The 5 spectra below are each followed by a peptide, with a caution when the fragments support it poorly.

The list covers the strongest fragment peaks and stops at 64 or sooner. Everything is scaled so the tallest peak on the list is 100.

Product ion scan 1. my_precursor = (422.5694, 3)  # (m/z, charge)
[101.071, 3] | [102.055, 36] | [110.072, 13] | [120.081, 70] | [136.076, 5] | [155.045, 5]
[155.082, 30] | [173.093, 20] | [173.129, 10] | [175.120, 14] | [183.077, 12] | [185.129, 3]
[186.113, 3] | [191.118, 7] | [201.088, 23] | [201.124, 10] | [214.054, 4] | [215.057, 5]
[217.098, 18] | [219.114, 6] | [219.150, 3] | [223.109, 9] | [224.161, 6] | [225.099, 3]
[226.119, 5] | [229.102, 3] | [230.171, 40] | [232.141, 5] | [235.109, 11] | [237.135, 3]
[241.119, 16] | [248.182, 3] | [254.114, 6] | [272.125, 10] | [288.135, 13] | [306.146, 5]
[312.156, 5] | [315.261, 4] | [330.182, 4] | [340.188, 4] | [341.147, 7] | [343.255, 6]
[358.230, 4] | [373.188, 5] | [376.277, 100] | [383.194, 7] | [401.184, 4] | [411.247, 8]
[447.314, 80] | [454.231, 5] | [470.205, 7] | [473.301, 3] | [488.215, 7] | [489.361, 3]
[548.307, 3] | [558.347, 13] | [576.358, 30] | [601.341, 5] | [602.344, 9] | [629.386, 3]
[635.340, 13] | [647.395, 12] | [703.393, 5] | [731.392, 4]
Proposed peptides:
1. EAAFSLAEAK[TMT6plex] [0.99]
Bond coverage: 6 of 9
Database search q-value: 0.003
Protein match: V-type proton ATPase subunit D (ATP6V1D, Q9Y5K8)
Protein's organism: Homo sapiens
Labelled peaks:
[101.071, 3] "n/a" | [102.055, 36] "a(1)+" | [110.072, 13] "n/a" | [120.081, 70] "immonium F" | [136.076, 5] "n/a" | [155.045, 5] "n/a"
[155.082, 30] "n/a" | [173.093, 20] "a(2)+" | [173.129, 10] "internal-SL-CO" | [175.120, 14] "n/a" | [183.077, 12] "b(2)-H2O+" | [185.129, 3] "internal-LA"
[186.113, 3] "n/a" | [191.118, 7] "internal-AF-CO" | [201.088, 23] "b(2)+" | [201.124, 10] "internal-SL" | [214.054, 4] "n/a" | [215.057, 5] "n/a"
[217.098, 18] "internal-FS-H2O" | [219.114, 6] "internal-AF" | [219.150, 3] "n/a" | [223.109, 9] "n/a" | [224.161, 6] "y(2)++" | [225.099, 3] "n/a"
[226.119, 5] "n/a" | [229.102, 3] "n/a" | [230.171, 40] "tag ion" | [232.141, 5] "n/a" | [235.109, 11] "internal-FS" | [237.135, 3] "n/a"
[241.119, 16] "n/a" | [248.182, 3] "n/a" | [254.114, 6] "b(3)-H2O+" | [272.125, 10] "b(3)+" | [288.135, 13] "internal-AFS-H2O" | [306.146, 5] "internal-AFS"
[312.156, 5] "n/a" | [315.261, 4] "n/a" | [330.182, 4] "n/a" | [340.188, 4] "n/a" | [341.147, 7] "n/a" | [343.255, 6] "n/a"
[358.230, 4] "n/a" | [373.188, 5] "n/a" | [376.277, 100] "y(1)+" | [383.194, 7] "n/a" | [401.184, 4] "b(4)-H2O+" | [411.247, 8] "n/a"
[447.314, 80] "y(2)+" | [454.231, 5] "n/a" | [470.205, 7] "n/a" | [473.301, 3] "n/a" | [488.215, 7] "b(5)-H2O+" | [489.361, 3] "n/a"
[548.307, 3] "n/a" | [558.347, 13] "y(3)-H2O+" | [576.358, 30] "y(3)+" | [601.341, 5] "n/a" | [602.344, 9] "n/a" | [629.386, 3] "y(4)-H2O+"
[635.340, 13] "n/a" | [647.395, 12] "y(4)+" | [703.393, 5] "n/a" | [731.392, 4] "n/a"

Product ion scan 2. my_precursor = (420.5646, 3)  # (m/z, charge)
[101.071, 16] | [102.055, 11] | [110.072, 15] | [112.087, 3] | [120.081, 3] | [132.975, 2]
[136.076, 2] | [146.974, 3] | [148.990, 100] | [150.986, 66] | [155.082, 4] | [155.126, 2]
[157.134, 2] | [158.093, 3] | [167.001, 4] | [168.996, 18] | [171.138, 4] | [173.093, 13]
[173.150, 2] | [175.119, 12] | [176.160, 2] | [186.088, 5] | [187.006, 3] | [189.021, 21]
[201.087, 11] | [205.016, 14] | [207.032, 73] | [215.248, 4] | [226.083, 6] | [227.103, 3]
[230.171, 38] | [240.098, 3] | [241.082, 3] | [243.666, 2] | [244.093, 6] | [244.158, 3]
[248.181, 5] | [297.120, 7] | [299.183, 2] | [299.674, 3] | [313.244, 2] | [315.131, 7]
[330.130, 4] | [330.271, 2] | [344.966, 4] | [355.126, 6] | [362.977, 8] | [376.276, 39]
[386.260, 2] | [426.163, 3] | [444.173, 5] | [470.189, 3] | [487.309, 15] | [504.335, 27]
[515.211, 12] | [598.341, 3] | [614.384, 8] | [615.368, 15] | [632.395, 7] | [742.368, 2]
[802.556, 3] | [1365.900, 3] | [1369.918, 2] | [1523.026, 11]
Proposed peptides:
1. AEENALQQK[TMT6plex] [0.99]
Bond coverage: 7 of 8
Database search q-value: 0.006
Protein match: Desmoplakin (DSP, P15924)
Protein's organism: Homo sapiens
Labelled peaks:
[101.071, 16] "immonium Q" | [102.055, 11] "immonium E" | [110.072, 15] "n/a" | [112.087, 3] "n/a" | [120.081, 3] "n/a" | [132.975, 2] "n/a"
[136.076, 2] "n/a" | [146.974, 3] "n/a" | [148.990, 100] "n/a" | [150.986, 66] "n/a" | [155.082, 4] "n/a" | [155.126, 2] "n/a"
[157.134, 2] "n/a" | [158.093, 3] "n/a" | [167.001, 4] "n/a" | [168.996, 18] "n/a" | [171.138, 4] "n/a" | [173.093, 13] "a(2)+"
[173.150, 2] "n/a" | [175.119, 12] "n/a" | [176.160, 2] "n/a" | [186.088, 5] "n/a" | [187.006, 3] "n/a" | [189.021, 21] "n/a"
[201.087, 11] "b(2)+" | [205.016, 14] "n/a" | [207.032, 73] "n/a" | [215.248, 4] "n/a" | [226.083, 6] "n/a" | [227.103, 3] "n/a"
[230.171, 38] "tag ion" | [240.098, 3] "n/a" | [241.082, 3] "n/a" | [243.666, 2] "n/a" | [244.093, 6] "n/a" | [244.158, 3] "y(2)-NH3++"
[248.181, 5] "n/a" | [297.120, 7] "internal-ENA-H2O" | [299.183, 2] "n/a" | [299.674, 3] "n/a" | [313.244, 2] "n/a" | [315.131, 7] "internal-ENA"
[330.130, 4] "b(3)+" | [330.271, 2] "n/a" | [344.966, 4] "n/a" | [355.126, 6] "n/a" | [362.977, 8] "n/a" | [376.276, 39] "y(1)+"
[386.260, 2] "n/a" | [426.163, 3] "b(4)-H2O+" | [444.173, 5] "b(4)+" | [470.189, 3] "n/a" | [487.309, 15] "y(2)-NH3+" | [504.335, 27] "y(2)+"
[515.211, 12] "b(5)+" | [598.341, 3] "n/a" | [614.384, 8] "y(3)-H2O+" | [615.368, 15] "y(3)-NH3+" | [632.395, 7] "y(3)+" | [742.368, 2] "n/a"
[802.556, 3] "n/a" | [1365.900, 3] "n/a" | [1369.918, 2] "n/a" | [1523.026, 11] "n/a"

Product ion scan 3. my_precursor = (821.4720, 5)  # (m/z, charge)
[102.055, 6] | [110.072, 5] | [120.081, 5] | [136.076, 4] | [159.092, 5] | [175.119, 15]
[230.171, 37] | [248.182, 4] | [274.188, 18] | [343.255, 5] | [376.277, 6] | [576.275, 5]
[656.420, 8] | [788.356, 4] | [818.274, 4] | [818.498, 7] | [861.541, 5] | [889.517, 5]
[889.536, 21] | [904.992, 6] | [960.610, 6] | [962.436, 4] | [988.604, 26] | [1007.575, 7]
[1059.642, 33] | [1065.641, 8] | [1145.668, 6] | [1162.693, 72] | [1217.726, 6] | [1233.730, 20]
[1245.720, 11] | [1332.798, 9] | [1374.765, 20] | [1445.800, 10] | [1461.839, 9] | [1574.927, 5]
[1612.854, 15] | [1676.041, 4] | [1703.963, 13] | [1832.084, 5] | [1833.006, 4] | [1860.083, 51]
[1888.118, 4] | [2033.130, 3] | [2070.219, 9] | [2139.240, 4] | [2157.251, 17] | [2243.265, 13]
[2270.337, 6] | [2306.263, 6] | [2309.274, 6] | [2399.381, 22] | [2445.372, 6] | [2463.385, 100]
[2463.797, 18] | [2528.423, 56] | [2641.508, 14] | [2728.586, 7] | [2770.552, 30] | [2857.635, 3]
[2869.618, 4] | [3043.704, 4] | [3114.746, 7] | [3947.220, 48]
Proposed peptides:
1. [TMT6plex]-C[Carbamidomethyl]K[TMT6plex]AAVAWEAGK[TMT6plex]PLSIEEIEVAPPK[TMT6plex]AHEVR as its M+1 isotope [0.98]
Bond coverage: 20 of 28
Protein match: Alcohol dehydrogenase class-3 (ADH5, P11766)
Protein's organism: Homo sapiens
Labelled peaks:
[102.055, 6] "immonium E" | [110.072, 5] "immonium H" | [120.081, 5] "n/a" | [136.076, 4] "n/a" | [159.092, 5] "immonium W" | [175.119, 15] "y(1)+"
[230.171, 37] "tag ion" | [248.182, 4] "n/a" | [274.188, 18] "y(2)+" | [343.255, 5] "n/a" | [376.277, 6] "n/a" | [576.275, 5] "n/a"
[656.420, 8] "n/a" | [788.356, 4] "n/a" | [818.274, 4] "n/a" | [818.498, 7] "b(3)+" | [861.541, 5] "a(4)+" | [889.517, 5] "internal-PPK[TMT6plex]AHE"
[889.536, 21] "b(4)+" | [904.992, 6] "n/a" | [960.610, 6] "a(5)+" | [962.436, 4] "n/a" | [988.604, 26] "b(5)+" | [1007.575, 7] "n/a"
[1059.642, 33] "b(6)+" | [1065.641, 8] "y(7)+" | [1145.668, 6] "y(8)-NH3+" | [1162.693, 72] "y(8)+" | [1217.726, 6] "a(7)+" | [1233.730, 20] "y(9)+"
[1245.720, 11] "b(7)+" | [1332.798, 9] "y(10)+" | [1374.765, 20] "b(8)+" | [1445.800, 10] "b(9)+" | [1461.839, 9] "y(11)+" | [1574.927, 5] "y(12)+"
[1612.854, 15] "n/a" | [1676.041, 4] "n/a" | [1703.963, 13] "y(13)+" | [1832.084, 5] "a(11)+" | [1833.006, 4] "y(14)+" | [1860.083, 51] "b(11)+"
[1888.118, 4] "n/a" | [2033.130, 3] "y(16)+" | [2070.219, 9] "b(13)+" | [2139.240, 4] "b(14)-H2O+" | [2157.251, 17] "b(14)+" | [2243.265, 13] "y(18)+"
[2270.337, 6] "b(15)+" | [2306.263, 6] "n/a" | [2309.274, 6] "n/a" | [2399.381, 22] "b(16)+" | [2445.372, 6] "n/a" | [2463.385, 100] "n/a"
[2463.797, 18] "n/a" | [2528.423, 56] "b(17)+" | [2641.508, 14] "b(18)+" | [2728.586, 7] "y(21)+" | [2770.552, 30] "b(19)+" | [2857.635, 3] "y(22)+"
[2869.618, 4] "b(20)+" | [3043.704, 4] "y(23)+" | [3114.746, 7] "y(24)+" | [3947.220, 48] "n/a"

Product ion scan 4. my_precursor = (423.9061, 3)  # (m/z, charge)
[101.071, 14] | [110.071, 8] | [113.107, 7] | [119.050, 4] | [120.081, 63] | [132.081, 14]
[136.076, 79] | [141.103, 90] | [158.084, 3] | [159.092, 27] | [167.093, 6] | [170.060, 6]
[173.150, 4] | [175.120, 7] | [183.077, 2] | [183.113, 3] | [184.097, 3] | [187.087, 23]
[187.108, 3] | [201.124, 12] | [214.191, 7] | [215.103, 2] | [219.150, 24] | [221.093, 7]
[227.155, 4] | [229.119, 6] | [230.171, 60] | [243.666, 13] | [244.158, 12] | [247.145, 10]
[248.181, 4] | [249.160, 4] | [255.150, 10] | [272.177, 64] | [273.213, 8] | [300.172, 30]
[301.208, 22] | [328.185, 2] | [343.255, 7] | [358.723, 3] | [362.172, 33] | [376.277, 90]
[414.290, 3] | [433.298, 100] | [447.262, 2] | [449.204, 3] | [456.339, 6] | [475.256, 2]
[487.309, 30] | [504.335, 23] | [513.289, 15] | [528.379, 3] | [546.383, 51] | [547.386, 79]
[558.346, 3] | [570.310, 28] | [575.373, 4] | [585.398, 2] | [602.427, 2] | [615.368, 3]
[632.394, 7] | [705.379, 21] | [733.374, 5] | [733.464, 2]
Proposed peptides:
1. FVDLYGAQK[TMT6plex] [0.99]
Bond coverage: 7 of 8
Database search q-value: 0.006
Protein match: Trifunctional enzyme subunit alpha, mitochondrial (HADHA, P40939)
Protein's organism: Homo sapiens
Labelled peaks:
[101.071, 14] "immonium Q" | [110.071, 8] "n/a" | [113.107, 7] "n/a" | [119.050, 4] "n/a" | [120.081, 63] "immonium F" | [132.081, 14] "n/a"
[136.076, 79] "immonium Y" | [141.103, 90] "n/a" | [158.084, 3] "n/a" | [159.092, 27] "n/a" | [167.093, 6] "n/a" | [170.060, 6] "n/a"
[173.150, 4] "n/a" | [175.120, 7] "n/a" | [183.077, 2] "n/a" | [183.113, 3] "n/a" | [184.097, 3] "n/a" | [187.087, 23] "n/a"
[187.108, 3] "n/a" | [201.124, 12] "n/a" | [214.191, 7] "n/a" | [215.103, 2] "n/a" | [219.150, 24] "a(2)+" | [221.093, 7] "n/a"
[227.155, 4] "n/a" | [229.119, 6] "n/a" | [230.171, 60] "tag ion" | [243.666, 13] "n/a" | [244.158, 12] "y(2)-NH3++" | [247.145, 10] "b(2)+"
[248.181, 4] "n/a" | [249.160, 4] "n/a" | [255.150, 10] "n/a" | [272.177, 64] "n/a" | [273.213, 8] "n/a" | [300.172, 30] "n/a"
[301.208, 22] "n/a" | [328.185, 2] "internal-VDL" | [343.255, 7] "n/a" | [358.723, 3] "n/a" | [362.172, 33] "b(3)+" | [376.277, 90] "y(1)+"
[414.290, 3] "n/a" | [433.298, 100] "n/a" | [447.262, 2] "a(4)+" | [449.204, 3] "internal-DLYG" | [456.339, 6] "n/a" | [475.256, 2] "b(4)+"
[487.309, 30] "y(2)-NH3+" | [504.335, 23] "y(2)+" | [513.289, 15] "n/a" | [528.379, 3] "n/a" | [546.383, 51] "n/a" | [547.386, 79] "n/a"
[558.346, 3] "y(3)-NH3+" | [570.310, 28] "n/a" | [575.373, 4] "y(3)+" | [585.398, 2] "n/a" | [602.427, 2] "n/a" | [615.368, 3] "y(4)-NH3+"
[632.394, 7] "y(4)+" | [705.379, 21] "n/a" | [733.374, 5] "n/a" | [733.464, 2] "n/a"

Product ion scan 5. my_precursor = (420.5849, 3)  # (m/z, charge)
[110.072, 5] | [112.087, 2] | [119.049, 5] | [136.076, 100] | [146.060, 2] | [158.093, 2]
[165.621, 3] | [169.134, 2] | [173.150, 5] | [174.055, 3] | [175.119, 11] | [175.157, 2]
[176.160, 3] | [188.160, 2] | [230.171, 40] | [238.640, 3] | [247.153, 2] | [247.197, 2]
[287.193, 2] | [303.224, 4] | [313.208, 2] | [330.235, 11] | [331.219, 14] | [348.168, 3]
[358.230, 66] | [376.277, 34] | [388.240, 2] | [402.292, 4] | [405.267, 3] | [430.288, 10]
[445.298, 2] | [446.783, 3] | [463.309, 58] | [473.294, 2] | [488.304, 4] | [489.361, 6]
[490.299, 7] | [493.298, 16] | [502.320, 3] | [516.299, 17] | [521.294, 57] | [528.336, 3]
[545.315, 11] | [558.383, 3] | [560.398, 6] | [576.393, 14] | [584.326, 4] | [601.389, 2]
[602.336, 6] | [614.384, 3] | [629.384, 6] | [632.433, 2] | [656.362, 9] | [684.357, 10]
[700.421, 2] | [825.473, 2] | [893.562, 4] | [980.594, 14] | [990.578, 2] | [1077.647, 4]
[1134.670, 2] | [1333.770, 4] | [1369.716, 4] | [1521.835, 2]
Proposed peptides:
1. [TMT6plex]-GAGTLAAQ[Deamidated]ALR as its M+1 isotope [0.55]
2. [TMT6plex]-TVDGPGILTR as its M+2 isotope [0.15]
Labelled peaks (top candidate):
[110.072, 5] "n/a" | [112.087, 2] "immonium R-NH3" | [119.049, 5] "n/a" | [136.076, 100] "n/a" | [146.060, 2] "n/a" | [158.093, 2] "y(1)-NH3+"
[165.621, 3] "n/a" | [169.134, 2] "n/a" | [173.150, 5] "n/a" | [174.055, 3] "n/a" | [175.119, 11] "y(1)+" | [175.157, 2] "n/a"
[176.160, 3] "n/a" | [188.160, 2] "n/a" | [230.171, 40] "tag ion" | [238.640, 3] "n/a" | [247.153, 2] "n/a" | [247.197, 2] "n/a"
[287.193, 2] "b(1)+" | [303.224, 4] "n/a" | [313.208, 2] "n/a" | [330.235, 11] "a(2)+" | [331.219, 14] "n/a" | [348.168, 3] "n/a"
[358.230, 66] "b(2)+" | [376.277, 34] "n/a" | [388.240, 2] "n/a" | [402.292, 4] "n/a" | [405.267, 3] "n/a" | [430.288, 10] "n/a"
[445.298, 2] "n/a" | [446.783, 3] "n/a" | [463.309, 58] "n/a" | [473.294, 2] "n/a" | [488.304, 4] "a(4)+" | [489.361, 6] "n/a"
[490.299, 7] "n/a" | [493.298, 16] "n/a" | [502.320, 3] "n/a" | [516.299, 17] "b(4)+" | [521.294, 57] "n/a" | [528.336, 3] "n/a"
[545.315, 11] "n/a" | [558.383, 3] "n/a" | [560.398, 6] "n/a" | [576.393, 14] "n/a" | [584.326, 4] "n/a" | [601.389, 2] "a(5)+"
[602.336, 6] "n/a" | [614.384, 3] "n/a" | [629.384, 6] "b(5)+" | [632.433, 2] "n/a" | [656.362, 9] "n/a" | [684.357, 10] "n/a"
[700.421, 2] "b(6)+" | [825.473, 2] "n/a" | [893.562, 4] "n/a" | [980.594, 14] "n/a" | [990.578, 2] "n/a" | [1077.647, 4] "n/a"
[1134.670, 2] "n/a" | [1333.770, 4] "n/a" | [1369.716, 4] "n/a" | [1521.835, 2] "n/a"

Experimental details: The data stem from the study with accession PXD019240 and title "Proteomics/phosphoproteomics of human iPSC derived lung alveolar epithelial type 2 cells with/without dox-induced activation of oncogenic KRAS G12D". Sample: Homo sapiens. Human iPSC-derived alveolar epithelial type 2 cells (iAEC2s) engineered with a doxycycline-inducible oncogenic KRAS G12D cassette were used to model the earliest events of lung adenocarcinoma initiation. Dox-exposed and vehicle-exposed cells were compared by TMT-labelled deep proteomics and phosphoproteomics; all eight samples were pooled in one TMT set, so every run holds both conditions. Digest: trypsin. Mass spectrometer: Q Exactive HF-X. Multiply charged fragments may be listed at their singly charged m/z, since the data were charge-deconvoluted.